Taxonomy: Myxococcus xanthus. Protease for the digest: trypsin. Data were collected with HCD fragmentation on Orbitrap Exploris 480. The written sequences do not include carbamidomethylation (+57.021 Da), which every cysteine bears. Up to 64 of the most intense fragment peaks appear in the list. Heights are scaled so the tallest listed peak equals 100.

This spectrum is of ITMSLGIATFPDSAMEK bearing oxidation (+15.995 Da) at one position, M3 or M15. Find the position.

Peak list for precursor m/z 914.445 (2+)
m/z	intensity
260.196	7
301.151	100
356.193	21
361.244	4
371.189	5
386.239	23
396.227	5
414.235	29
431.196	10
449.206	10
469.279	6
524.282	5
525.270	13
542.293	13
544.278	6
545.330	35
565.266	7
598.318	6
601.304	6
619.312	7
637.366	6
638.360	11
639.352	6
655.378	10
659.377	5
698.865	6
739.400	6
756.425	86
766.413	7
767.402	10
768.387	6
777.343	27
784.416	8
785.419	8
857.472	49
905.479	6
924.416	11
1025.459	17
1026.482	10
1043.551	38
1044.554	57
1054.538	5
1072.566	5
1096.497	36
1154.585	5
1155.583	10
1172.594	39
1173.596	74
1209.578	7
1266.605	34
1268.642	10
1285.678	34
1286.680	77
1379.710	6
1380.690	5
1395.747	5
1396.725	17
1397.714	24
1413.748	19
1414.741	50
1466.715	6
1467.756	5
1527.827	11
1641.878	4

The ions y7 at 777.343, y10 at 1096.497 and y12 at 1266.605 fit M3 and not M15. With the modification at M3, the peptide reads ITM[Oxidation]SLGIATFPDSAMEK.

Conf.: confident
Explained peaks: 565.27 [y5]; 777.34 [y7]; 924.42 [y8]; 1025.46 [y9]; 1096.50 [y10]; 1209.58 [y11]; 1266.61 [y12]; 1466.72 [y14]; 449.21 [b4]; 619.31 [b6]; 431.20 [b4-H2O]; 544.28 [b5-H2O]; 601.30 [b6-H2O]; 785.42 [b8-H2O]
Likely interfering peptide: SVNIQLEWTPNPSTLK, charge 2, m/z 913.99; its peaks: 260.20 [y2]; 301.15 [b3]; 361.24 [y3]; 414.24 [b4]; 542.29 [b5]; 545.33 [y5]; 655.38 [b6]; 756.43 [y7]; 784.42 [b7]; 857.47 [y8]; 1043.55 [y9]; 1172.59 [y10]; 1285.68 [y11]